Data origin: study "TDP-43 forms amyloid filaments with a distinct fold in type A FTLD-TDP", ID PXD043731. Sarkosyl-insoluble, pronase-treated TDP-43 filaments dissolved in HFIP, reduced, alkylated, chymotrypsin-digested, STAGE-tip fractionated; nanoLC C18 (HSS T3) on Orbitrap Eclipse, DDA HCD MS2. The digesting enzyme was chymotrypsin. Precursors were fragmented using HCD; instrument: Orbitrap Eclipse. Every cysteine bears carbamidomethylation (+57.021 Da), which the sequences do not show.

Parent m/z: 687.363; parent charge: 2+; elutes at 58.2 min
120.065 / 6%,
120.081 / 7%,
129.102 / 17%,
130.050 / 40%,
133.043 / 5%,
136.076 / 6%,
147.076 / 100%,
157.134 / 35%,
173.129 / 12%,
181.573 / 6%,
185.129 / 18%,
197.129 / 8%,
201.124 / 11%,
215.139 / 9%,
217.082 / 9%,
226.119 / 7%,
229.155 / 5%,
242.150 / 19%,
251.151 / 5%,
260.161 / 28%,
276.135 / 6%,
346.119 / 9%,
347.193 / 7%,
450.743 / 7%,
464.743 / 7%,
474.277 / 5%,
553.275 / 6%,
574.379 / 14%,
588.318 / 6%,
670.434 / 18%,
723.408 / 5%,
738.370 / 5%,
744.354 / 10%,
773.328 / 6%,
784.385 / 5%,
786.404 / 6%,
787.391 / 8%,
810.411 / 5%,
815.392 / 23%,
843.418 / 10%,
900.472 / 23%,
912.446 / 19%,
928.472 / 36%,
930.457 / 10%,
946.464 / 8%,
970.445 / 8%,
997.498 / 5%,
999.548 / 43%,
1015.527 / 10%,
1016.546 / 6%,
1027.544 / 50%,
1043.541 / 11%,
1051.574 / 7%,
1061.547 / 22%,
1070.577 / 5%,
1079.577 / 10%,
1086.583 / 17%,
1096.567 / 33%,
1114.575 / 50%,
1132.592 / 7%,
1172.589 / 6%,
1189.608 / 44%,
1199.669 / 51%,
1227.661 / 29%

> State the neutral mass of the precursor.
From (m/z − 1.00728) × 2 we get 1372.711 Da.

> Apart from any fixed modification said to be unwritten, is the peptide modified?
None to report.

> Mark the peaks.
147.076: y1 +Q; 260.161: y2 +L; 347.193: y3 +S; 1061.547: y9; 1132.592: y10 +A; 1189.608: y11 +G; 185.129: b2 +AL; 242.150: b3 +G; 815.392: b8; 928.472: b9 +I; 464.743: b9++; 1027.544: b10 +V; 1114.575: b11 +S; 1227.661: b12 +L; 130.050: y1-NH3; 1043.541: y9-H2O; 1172.589: y11-NH3; 1096.567: b11-H2O; 157.134: a2; 787.391: a8; 900.472: a9; 999.548: a10; 1086.583: a11; 1199.669: a12; 173.129: internal-SL-CO; 201.124: internal-SL; 346.119: internal-GAGC; 133.043: imm(C(cam))

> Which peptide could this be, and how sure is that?
1. ALGAGCREIVSLQ (confidence 0.99)

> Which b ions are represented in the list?
b2, b3, b8, b9, b10, b11 and b12.

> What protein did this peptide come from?
F-box only protein 41 (FBXO41, Q8TF61), residues 705 to 717.

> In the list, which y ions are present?
y1, y2, y3, y9, y10 and y11.

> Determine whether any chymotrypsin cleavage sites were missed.
2, located after L2 and L12.